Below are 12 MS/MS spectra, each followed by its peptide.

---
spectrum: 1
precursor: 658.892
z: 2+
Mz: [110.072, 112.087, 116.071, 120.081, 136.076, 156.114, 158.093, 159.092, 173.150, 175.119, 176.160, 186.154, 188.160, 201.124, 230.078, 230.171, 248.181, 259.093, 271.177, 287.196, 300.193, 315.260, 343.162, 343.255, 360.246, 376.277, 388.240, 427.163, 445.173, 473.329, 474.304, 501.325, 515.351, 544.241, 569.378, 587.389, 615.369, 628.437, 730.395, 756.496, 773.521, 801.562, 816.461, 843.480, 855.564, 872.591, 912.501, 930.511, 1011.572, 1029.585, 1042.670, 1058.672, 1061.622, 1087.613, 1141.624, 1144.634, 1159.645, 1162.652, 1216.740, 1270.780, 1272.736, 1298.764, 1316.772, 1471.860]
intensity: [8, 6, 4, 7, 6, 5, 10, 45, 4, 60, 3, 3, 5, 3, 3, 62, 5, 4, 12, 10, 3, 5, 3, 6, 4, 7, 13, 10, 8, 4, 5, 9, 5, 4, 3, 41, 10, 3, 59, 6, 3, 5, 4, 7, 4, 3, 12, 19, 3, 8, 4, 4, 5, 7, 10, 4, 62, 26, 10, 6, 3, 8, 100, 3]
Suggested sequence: [TMT6plex]-GTINDISVLR, probability 0.99
Intensity explained: 59%
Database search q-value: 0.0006
From protein: Alanyl-tRNA editing protein Aarsd1 (AARSD1, Q9BTE6)
Position in protein: 62-71
Stretches of unproven order: none
Fragment annotation: immonium R-NH3 = 112.087 | y1-NH3 = 158.093 | y1 = 175.119 | cleaved tag = 230.171 | y2-NH3 = 271.177 | b1 = 287.196 | int ISV = 300.193 | int IND = 343.162 | a2 = 360.246 | b2 = 388.240 | a3 = 473.329 | y4 = 474.304 | b3 = 501.325 | y5-H2O = 569.378 | y5 = 587.389 | b4 = 615.369 | b5 = 730.395 | y7 = 816.461 | b6 = 843.480 | b7-H2O = 912.501 | b7 = 930.511 | b8-H2O = 1011.572 | b8 = 1029.585 | p = 1316.772

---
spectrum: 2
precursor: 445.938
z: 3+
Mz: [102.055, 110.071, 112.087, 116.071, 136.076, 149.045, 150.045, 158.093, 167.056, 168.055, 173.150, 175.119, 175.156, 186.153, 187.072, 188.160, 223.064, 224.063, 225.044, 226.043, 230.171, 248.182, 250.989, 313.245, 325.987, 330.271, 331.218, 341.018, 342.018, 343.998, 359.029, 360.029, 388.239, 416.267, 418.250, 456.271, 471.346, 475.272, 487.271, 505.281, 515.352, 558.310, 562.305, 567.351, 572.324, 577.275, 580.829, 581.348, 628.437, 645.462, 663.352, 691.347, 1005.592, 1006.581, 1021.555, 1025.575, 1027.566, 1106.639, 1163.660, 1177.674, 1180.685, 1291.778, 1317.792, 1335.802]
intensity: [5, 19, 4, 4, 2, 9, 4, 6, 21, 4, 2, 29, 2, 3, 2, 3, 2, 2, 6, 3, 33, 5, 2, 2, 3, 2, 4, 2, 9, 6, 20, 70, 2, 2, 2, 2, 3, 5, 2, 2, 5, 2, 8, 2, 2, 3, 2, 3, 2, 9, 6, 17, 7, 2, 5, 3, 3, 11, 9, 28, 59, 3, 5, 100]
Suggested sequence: [TMT6plex]-TSSGEIK[TMT6plex]R, probability 0.99
Intensity explained: 40%
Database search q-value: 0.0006
Stretches of unproven order: I6-K7
Fragment annotation: immonium E = 102.055 | immonium R-NH3 = 112.087 | y1-NH3 = 158.093 | y1 = 175.119 | cleaved tag = 230.171 | b1 = 331.218 | y5²⁺ = 416.267 | b2 = 418.250 | b3-H2O = 487.271 | b3 = 505.281 | y2-NH3 = 515.352 | b4 = 562.305 | b7²⁺ = 581.348 | y3-NH3 = 628.437 | y3 = 645.462 | a5 = 663.352 | b5 = 691.347 | y7 = 1005.592 | p = 1335.802

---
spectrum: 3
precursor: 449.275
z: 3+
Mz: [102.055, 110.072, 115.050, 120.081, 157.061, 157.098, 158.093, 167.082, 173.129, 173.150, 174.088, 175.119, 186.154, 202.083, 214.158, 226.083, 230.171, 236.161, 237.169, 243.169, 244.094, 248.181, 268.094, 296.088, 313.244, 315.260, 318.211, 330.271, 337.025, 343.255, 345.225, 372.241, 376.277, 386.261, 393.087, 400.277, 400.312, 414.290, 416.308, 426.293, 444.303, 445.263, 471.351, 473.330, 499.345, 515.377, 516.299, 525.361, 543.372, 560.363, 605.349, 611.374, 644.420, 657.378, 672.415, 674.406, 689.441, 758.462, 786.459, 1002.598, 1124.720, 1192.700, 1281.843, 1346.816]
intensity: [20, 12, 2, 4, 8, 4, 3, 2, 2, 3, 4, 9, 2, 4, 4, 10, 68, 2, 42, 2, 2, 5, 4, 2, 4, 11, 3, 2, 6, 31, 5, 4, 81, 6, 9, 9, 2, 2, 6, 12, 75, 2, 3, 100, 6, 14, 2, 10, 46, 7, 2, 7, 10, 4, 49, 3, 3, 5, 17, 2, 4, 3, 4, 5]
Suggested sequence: [TMT6plex]-LTVENSPK[TMT6plex], probability 0.99
Intensity explained: 79%
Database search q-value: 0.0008
From protein: Density-regulated protein (DENR, O43583)
Position in protein: 68-75
Stretches of unproven order: none
Fragment annotation: immonium E = 102.055 | int NS-CO = 174.088 | int NS = 202.083 | int EN-H2O = 226.083 | cleaved tag = 230.171 | y2²⁺ = 237.169 | int EN = 244.094 | a1 = 315.260 | b1 = 343.255 | y1 = 376.277 | a2 = 416.308 | b2-H2O = 426.293 | b2 = 444.303 | y2 = 473.330 | a3 = 515.377 | b3-H2O = 525.361 | b3 = 543.372 | y3 = 560.363 | a4 = 644.420 | y4-NH3 = 657.378 | b4 = 672.415 | y4 = 674.406 | a5 = 758.462 | b5 = 786.459

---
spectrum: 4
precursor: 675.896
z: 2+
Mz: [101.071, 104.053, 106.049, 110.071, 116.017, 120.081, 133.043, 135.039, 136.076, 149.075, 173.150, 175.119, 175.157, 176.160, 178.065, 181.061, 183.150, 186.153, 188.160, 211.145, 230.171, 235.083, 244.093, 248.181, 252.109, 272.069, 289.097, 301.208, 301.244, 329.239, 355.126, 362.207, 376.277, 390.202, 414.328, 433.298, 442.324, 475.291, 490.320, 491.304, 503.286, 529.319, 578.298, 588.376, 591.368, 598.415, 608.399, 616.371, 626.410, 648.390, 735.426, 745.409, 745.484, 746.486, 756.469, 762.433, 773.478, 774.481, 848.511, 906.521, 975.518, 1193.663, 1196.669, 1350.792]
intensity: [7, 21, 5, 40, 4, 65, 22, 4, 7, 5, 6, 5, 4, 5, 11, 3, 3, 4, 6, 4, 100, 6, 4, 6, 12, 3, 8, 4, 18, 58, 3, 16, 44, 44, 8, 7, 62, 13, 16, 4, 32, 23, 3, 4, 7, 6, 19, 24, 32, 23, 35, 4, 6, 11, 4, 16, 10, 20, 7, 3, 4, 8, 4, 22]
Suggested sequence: [TMT6plex]-C[Carbamidomethyl]ILPFDK[TMT6plex], probability 0.95
Intensity explained: 44%
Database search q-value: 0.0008
From protein: SRA stem-loop-interacting RNA-binding protein, mitochondrial (SLIRP, Q9GZT3)
Position in protein: 48-54
Stretches of unproven order: P4-F5
Fragment annotation: immonium F = 120.081 | immonium C(cam) = 133.043 | cleaved tag = 230.171 | a1 = 362.207 | y1 = 376.277 | b1 = 390.202 | a2 = 475.291 | y2 = 491.304 | b2 = 503.286 | a3 = 588.376 | b3 = 616.371 | y4 = 735.426 | y5 = 848.511 | b6 = 975.518 | p = 1350.792

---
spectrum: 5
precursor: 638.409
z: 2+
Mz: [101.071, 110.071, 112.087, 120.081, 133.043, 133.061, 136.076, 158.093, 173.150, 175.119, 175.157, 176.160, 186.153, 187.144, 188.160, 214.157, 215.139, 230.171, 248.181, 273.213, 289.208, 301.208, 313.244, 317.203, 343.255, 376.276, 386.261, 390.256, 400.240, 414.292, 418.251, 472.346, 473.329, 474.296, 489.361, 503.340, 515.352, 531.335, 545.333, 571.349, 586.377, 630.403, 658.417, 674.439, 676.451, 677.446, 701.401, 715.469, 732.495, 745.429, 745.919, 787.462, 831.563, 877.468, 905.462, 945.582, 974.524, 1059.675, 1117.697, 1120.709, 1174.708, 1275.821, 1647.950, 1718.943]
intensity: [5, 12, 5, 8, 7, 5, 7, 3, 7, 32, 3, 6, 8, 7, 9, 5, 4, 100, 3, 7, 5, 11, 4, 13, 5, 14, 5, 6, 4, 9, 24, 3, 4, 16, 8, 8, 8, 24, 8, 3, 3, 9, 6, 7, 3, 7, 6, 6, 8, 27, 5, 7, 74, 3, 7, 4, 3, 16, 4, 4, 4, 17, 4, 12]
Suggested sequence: [TMT6plex]-ALMLELK[TMT6plex], probability 0.90
Intensity explained: 28%
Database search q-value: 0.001
From protein: Ubiquitin-conjugating enzyme E2 R2 (UBE2R2, Q712K3)
Position in protein: 12-18
Stretches of unproven order: none
Fragment annotation: cleaved tag = 230.171 | a1 = 273.213 | b1 = 301.208 | y1 = 376.276 | b2 = 414.292 | y2 = 489.361 | b3 = 545.333 | b4 = 658.417 | b5 = 787.462 | p = 1275.821

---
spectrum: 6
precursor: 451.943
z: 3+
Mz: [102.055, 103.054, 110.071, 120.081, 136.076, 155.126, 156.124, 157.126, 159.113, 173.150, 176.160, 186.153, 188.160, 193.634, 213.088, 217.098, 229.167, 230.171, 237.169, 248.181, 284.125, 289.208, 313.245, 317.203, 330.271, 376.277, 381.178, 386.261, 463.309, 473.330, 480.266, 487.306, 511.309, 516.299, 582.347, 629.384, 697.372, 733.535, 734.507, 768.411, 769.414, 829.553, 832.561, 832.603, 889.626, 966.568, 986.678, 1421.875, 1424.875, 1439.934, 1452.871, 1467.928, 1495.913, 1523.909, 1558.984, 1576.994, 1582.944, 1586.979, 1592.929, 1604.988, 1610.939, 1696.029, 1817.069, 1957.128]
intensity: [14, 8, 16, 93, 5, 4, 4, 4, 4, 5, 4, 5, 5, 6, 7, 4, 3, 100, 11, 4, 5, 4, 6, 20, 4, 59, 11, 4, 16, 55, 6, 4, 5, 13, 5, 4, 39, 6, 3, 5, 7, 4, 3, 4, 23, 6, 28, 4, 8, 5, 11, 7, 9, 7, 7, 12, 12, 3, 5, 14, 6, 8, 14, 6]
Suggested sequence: [TMT6plex]-SPPADAIPK[TMT6plex], probability 0.99
Intensity explained: 41%
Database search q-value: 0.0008
From protein: Regulator of chromosome condensation (RCC1, P18754)
Position in protein: 11-19
Stretches of unproven order: none
Fragment annotation: cleaved tag = 230.171 | y2²⁺ = 237.169 | int PAD = 284.125 | a1 = 289.208 | b1 = 317.203 | y1 = 376.277 | int PPAD = 381.178 | a2 = 386.261 | y2 = 473.330 | b3 = 511.309 | b4 = 582.347 | b5 = 697.372 | b6 = 768.411

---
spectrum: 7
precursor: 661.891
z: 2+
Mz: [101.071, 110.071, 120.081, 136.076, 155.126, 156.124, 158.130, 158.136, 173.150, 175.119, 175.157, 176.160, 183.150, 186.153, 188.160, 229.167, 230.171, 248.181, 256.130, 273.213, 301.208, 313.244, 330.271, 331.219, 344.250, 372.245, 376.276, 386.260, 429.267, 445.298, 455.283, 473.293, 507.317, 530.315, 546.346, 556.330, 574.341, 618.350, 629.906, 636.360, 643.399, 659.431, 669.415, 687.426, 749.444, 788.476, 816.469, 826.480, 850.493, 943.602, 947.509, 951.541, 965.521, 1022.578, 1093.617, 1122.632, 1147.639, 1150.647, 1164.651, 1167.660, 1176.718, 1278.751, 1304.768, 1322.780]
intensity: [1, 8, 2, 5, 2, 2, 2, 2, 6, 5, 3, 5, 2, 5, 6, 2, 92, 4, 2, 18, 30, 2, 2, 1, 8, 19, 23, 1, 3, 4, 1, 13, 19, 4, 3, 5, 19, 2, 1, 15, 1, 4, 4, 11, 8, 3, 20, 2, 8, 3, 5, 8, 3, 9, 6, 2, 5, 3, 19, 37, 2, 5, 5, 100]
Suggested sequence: [TMT6plex]-AATTIEMK[TMT6plex], probability 0.99
Intensity explained: 73%
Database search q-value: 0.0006
From protein: Peptidylprolyl isomerase domain and WD repeat-containing protein 1 (PPWD1, Q96BP3)
Position in protein: 415-422
Stretches of unproven order: none
Fragment annotation: cleaved tag = 230.171 | a1 = 273.213 | b1 = 301.208 | a2 = 344.250 | b2 = 372.245 | y1 = 376.276 | a3 = 445.298 | b3-H2O = 455.283 | b3 = 473.293 | y2 = 507.317 | a4 = 546.346 | b4-H2O = 556.330 | b4 = 574.341 | y3-H2O = 618.350 | y3 = 636.360 | a5 = 659.431 | b5-H2O = 669.415 | b5 = 687.426 | y4 = 749.444 | a6 = 788.476 | b6 = 816.469 | y5 = 850.493 | b7 = 947.509 | y6 = 951.541 | y7 = 1022.578 | p = 1322.780

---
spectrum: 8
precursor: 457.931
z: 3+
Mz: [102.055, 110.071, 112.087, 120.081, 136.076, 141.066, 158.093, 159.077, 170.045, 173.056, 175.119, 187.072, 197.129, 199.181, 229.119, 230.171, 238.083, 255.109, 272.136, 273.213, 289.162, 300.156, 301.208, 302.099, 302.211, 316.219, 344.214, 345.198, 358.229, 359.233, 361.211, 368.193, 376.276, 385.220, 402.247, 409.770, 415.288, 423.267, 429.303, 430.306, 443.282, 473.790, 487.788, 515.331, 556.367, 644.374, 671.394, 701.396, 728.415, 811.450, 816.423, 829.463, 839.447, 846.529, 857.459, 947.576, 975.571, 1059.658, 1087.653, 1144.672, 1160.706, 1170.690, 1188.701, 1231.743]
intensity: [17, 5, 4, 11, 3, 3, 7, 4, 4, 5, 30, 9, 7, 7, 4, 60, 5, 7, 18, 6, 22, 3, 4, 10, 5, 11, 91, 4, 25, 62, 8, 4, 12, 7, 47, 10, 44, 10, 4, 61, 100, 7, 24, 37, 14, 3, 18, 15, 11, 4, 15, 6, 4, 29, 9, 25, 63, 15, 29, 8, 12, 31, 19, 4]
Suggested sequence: [TMT6plex]-NVLDGELLNR, probability 0.99
Intensity explained: 54%
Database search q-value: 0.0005
From protein: Cleavage and polyadenylation specificity factor subunit 1 (CPSF1, Q10570)
Position in protein: 1397-1406
Stretches of unproven order: none
Fragment annotation: immonium E = 102.055 | immonium R-NH3 = 112.087 | y1-NH3 = 158.093 | int GE-CO = 159.077 | int DG = 173.056 | y1 = 175.119 | int GE = 187.072 | int LD = 229.119 | cleaved tag = 230.171 | y2-NH3 = 272.136 | y2 = 289.162 | int GEL = 300.156 | int DGE = 302.099 | a1 = 316.219 | b1 = 344.214 | y3-NH3 = 385.220 | y3 = 402.247 | a2 = 415.288 | b2 = 443.282 | y4 = 515.331 | b3 = 556.367 | y5 = 644.374 | b4 = 671.394 | y6 = 701.396 | b5 = 728.415 | y7 = 816.423 | a6 = 829.463 | b6-H2O = 839.447 | b6 = 857.459

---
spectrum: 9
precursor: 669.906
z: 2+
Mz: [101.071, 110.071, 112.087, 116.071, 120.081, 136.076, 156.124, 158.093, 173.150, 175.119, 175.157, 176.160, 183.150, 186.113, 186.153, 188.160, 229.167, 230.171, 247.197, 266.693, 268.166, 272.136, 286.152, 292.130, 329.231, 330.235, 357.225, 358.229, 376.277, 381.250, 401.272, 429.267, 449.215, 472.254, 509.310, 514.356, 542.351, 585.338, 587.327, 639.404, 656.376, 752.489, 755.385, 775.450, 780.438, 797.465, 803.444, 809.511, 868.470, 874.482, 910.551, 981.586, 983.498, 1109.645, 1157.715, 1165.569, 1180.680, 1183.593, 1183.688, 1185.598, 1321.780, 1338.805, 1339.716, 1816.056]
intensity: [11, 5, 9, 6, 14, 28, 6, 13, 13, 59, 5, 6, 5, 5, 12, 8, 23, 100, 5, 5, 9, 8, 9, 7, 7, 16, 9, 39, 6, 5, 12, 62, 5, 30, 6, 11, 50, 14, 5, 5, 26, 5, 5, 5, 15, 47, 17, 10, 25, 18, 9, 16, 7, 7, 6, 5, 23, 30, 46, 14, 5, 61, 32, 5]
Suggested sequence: [TMT6plex]-QAIPIGLQNR, probability 0.99
Intensity explained: 53%
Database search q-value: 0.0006
From protein: Probable ATP-dependent RNA helicase DDX23 (DDX23, Q9BUQ8)
Position in protein: 420-429
Stretches of unproven order: L7-N9
Fragment annotation: immonium Q = 101.071 | immonium R-NH3 = 112.087 | y1-NH3 = 158.093 | y1 = 175.119 | cleaved tag = 230.171 | int PIG = 268.166 | y2-NH3 = 272.136 | a1 = 330.235 | b1 = 358.229 | int IPIG = 381.250 | a2 = 401.272 | b2 = 429.267 | int PIGLQ = 509.310 | a3 = 514.356 | b3 = 542.351 | y5 = 587.327 | b4 = 639.404 | b5 = 752.489 | y7-NH3 = 780.438 | y7 = 797.465 | b6 = 809.511 | y8 = 910.551 | y9 = 981.586 | p = 1338.805

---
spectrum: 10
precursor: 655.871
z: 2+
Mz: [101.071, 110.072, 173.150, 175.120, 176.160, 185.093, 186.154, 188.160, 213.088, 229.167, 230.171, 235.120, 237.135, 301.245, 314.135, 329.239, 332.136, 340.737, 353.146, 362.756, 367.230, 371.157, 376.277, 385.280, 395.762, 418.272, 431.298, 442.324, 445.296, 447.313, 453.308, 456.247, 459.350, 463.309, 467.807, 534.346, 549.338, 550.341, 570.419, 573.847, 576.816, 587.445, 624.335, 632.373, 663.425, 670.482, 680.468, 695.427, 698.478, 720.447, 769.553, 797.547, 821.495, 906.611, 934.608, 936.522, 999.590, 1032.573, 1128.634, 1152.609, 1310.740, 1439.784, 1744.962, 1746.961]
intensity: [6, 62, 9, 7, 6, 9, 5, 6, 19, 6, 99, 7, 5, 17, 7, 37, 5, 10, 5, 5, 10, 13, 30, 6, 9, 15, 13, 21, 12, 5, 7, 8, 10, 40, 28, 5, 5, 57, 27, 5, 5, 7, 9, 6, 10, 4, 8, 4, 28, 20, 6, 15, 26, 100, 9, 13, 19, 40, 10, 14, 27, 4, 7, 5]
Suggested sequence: [TMT6plex]-QEETFAK[TMT6plex], probability 0.90
Intensity explained: 16%
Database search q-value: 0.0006
From protein: DNA repair protein complementing XP-C cells (XPC, Q01831)
Position in protein: 368-374
Stretches of unproven order: Q1-E3, T4-F5
Fragment annotation: immonium Q = 101.071 | cleaved tag = 230.171 | y1 = 376.277 | y2 = 447.313 | y4 = 695.427 | p = 1310.740

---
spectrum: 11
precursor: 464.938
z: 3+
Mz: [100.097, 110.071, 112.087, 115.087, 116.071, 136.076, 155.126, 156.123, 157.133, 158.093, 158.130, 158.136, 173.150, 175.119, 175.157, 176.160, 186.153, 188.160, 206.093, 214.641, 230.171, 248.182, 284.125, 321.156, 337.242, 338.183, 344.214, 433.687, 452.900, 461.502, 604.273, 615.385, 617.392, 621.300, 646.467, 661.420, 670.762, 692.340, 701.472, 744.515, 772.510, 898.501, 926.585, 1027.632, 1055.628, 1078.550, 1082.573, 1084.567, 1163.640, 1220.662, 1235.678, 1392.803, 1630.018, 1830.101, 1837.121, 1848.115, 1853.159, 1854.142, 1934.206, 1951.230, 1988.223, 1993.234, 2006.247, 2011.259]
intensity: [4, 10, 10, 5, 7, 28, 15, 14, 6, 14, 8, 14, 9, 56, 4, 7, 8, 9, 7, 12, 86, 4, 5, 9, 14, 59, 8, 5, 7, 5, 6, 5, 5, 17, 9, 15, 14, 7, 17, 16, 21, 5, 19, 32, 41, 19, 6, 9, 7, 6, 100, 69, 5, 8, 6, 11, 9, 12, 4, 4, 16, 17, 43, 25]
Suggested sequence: [TMT6plex]-NK[TMT6plex]APGEYR, probability 0.99
Intensity explained: 49%
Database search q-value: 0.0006
From protein: Syntaxin-binding protein 1 (STXBP1, P61764)
Position in protein: 525-532
Stretches of unproven order: P4-G5
Fragment annotation: immonium R-NH3 = 112.087 | immonium Y = 136.076 | y1-NH3 = 158.093 | y1 = 175.119 | cleaved tag = 230.171 | int PGE = 284.125 | y2-NH3 = 321.156 | y2 = 338.183 | b1 = 344.214 | y5-NH3 = 604.273 | y5 = 621.300 | y6 = 692.340 | b2 = 701.472 | a3 = 744.515 | b3 = 772.510 | b5 = 926.585 | a6 = 1027.632 | b6 = 1055.628 | p = 1392.803

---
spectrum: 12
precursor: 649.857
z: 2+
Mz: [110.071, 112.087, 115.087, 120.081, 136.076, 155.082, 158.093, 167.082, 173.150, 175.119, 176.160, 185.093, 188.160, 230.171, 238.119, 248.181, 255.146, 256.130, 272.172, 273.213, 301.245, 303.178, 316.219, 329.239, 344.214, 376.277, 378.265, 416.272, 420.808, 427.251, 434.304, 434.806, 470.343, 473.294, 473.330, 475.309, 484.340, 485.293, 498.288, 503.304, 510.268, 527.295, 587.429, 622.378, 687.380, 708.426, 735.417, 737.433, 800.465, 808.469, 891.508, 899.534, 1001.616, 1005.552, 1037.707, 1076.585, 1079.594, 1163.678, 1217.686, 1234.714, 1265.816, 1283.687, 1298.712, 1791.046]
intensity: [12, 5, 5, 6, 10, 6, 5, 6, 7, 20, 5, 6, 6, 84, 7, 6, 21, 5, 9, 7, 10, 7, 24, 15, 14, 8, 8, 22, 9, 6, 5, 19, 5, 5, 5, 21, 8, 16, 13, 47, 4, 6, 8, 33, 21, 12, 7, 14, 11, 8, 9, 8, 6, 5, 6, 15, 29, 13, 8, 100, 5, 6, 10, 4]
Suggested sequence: [TMT6plex]-NM[Oxidation]APLPSAPR, probability 0.99
Intensity explained: 31%
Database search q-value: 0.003
From protein: Homeobox protein Nkx-2.1 (NKX2-1, P43699)
Position in protein: 152-161
Stretches of unproven order: P4-L5, P6-A8
Fragment annotation: immonium R-NH3 = 112.087 | y1-NH3 = 158.093 | y1 = 175.119 | cleaved tag = 230.171 | y2-NH3 = 255.146 | y2 = 272.172 | a1 = 316.219 | b1 = 344.214 | b2-CH4SO = 427.251 | b3-CH4SO = 498.288 | y5-NH3 = 510.268 | y5 = 527.295 | b5-CH4SO = 708.426 | y7 = 737.433 | y8 = 808.469 | y9-CH4SO = 891.508 | p = 1298.712

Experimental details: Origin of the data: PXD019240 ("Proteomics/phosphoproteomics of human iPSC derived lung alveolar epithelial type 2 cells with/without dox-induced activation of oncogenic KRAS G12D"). Organism: Homo sapiens. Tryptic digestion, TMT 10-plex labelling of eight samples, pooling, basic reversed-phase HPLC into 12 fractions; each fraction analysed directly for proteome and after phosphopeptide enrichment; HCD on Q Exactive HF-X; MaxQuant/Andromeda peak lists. Peptides were produced with trypsin as the protease. These spectra were measured on Q Exactive HF-X. Note that fragments of known charge are reported as if singly charged.